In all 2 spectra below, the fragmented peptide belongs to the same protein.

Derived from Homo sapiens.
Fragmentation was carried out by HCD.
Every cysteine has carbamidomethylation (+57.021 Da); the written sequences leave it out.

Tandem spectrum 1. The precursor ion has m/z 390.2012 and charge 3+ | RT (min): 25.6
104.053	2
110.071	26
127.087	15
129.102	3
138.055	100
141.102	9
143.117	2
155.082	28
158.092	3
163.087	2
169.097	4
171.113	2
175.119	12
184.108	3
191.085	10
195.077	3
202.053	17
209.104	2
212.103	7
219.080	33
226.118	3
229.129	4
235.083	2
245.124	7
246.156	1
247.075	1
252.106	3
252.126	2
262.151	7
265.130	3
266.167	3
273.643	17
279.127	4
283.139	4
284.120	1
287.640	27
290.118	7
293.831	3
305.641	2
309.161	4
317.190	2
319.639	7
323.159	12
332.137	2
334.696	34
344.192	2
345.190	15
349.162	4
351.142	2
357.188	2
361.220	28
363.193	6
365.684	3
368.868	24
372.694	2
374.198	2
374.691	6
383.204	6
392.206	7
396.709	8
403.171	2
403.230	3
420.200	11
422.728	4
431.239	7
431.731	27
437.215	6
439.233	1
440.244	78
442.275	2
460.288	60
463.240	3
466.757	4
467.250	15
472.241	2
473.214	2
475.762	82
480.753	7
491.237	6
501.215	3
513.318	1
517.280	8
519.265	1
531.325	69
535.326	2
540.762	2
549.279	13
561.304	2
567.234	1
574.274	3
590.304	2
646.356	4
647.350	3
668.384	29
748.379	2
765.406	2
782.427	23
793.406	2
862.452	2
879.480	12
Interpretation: AM[Oxidation]APNHAVVSR
ID confidence: 99%
Runners-up: none in contention
Assignments: 104.053 (immonium M), 110.071 (immonium H), 141.102 (internal-AP-CO), 143.117 (internal-AV-CO), 155.082 (b2-CH4SO), 158.092 (y1-NH3), 169.097 (internal-AP), 171.113 (internal-AV), 175.119 (y1), 184.108 (internal-PN-CO), 191.085 (a2), 209.104 (internal-HA), 212.103 (internal-PN), 219.080 (b2), 226.118 (b3-CH4SO), 245.124 (y2-NH3), 262.151 (y2), 266.167 (y5++), 283.139 (internal-APN), 290.118 (b3), 293.831 (y8+++), 319.639 (b6++), 334.696 (y6++), 344.192 (y3-NH3), 349.162 (internal-PNH), 361.220 (y3), 368.868 (p-CH4SO+++), 383.204 (y7-NH3++), 420.200 (internal-APNH), 431.239 (y8-H2O++), 431.731 (y8-NH3++), 437.215 (b5-CH4SO), 440.244 (y8++), 442.275 (y4-H2O), 460.288 (y4), 466.757 (y9-H2O++), 467.250 (y9-NH3++), 473.214 (a5), 475.762 (y9++), 501.215 (b5), 513.318 (y5-H2O), 517.280 (y10-CH4SO++), 519.265 (internal-PNHAV), 531.325 (y5), 540.762 (y10-NH3++), 549.279 (y10++), 574.274 (b6-CH4SO), 668.384 (y6), 765.406 (y7-NH3), 782.427 (y7), 862.452 (y8-NH3), 879.480 (y8)

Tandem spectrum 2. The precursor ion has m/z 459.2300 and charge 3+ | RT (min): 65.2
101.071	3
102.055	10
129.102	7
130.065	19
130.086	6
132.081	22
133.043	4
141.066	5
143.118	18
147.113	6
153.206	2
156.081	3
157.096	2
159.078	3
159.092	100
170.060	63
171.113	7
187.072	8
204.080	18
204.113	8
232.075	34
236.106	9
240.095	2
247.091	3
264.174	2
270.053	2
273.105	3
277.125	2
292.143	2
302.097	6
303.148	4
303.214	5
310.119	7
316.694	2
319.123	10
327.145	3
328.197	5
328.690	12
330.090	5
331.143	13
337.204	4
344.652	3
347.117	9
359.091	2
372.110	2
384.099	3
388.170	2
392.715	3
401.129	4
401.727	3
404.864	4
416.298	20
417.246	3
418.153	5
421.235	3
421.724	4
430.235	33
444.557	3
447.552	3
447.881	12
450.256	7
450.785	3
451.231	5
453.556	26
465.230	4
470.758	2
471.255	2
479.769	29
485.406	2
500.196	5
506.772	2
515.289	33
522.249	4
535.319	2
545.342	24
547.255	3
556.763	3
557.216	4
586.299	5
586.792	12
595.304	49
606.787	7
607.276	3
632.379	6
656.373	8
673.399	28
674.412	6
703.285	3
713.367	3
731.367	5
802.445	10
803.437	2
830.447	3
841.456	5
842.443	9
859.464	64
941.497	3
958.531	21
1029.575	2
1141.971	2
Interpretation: WCAVGEQELRK
ID confidence: 99%
Runners-up: none in contention
Assignments: 101.071 (immonium Q), 102.055 (immonium E), 129.102 (y1-H2O), 130.086 (y1-NH3), 133.043 (immonium C(cam)), 143.118 (internal-AV-CO), 147.113 (y1), 157.096 (internal-VG), 159.078 (internal-GE-CO), 159.092 (immonium W), 171.113 (internal-AV), 187.072 (internal-GE), 204.080 (internal-CA-CO), 232.075 (internal-CA), 303.214 (y2), 319.123 (a2), 328.197 (y5-H2O++), 328.690 (y5-NH3++), 331.143 (internal-CAV), 337.204 (y5++), 347.117 (b2), 392.715 (y6-H2O++), 401.727 (y6++), 416.298 (y3), 418.153 (b3), 421.724 (y7-NH3++), 430.235 (y7++), 453.556 (p-NH3+++), 471.255 (y8-NH3++), 479.769 (y8++), 506.772 (y9-NH3++), 515.289 (y9++), 545.342 (y4), 586.299 (y10-H2O++), 586.792 (y10-NH3++), 595.304 (y10++), 656.373 (y5-NH3), 673.399 (y5), 703.285 (b6), 802.445 (y6), 841.456 (y7-H2O), 842.443 (y7-NH3), 859.464 (y7), 941.497 (y8-NH3), 958.531 (y8), 1029.575 (y9)

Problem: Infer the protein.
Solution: Lactotransferrin (LTF, P02788).

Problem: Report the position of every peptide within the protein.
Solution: WCAVGEQELRK (366-376), AMAPNHAVVSR (611-621).

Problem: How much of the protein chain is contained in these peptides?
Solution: The covered part amounts to 22 of 710 residues (3%).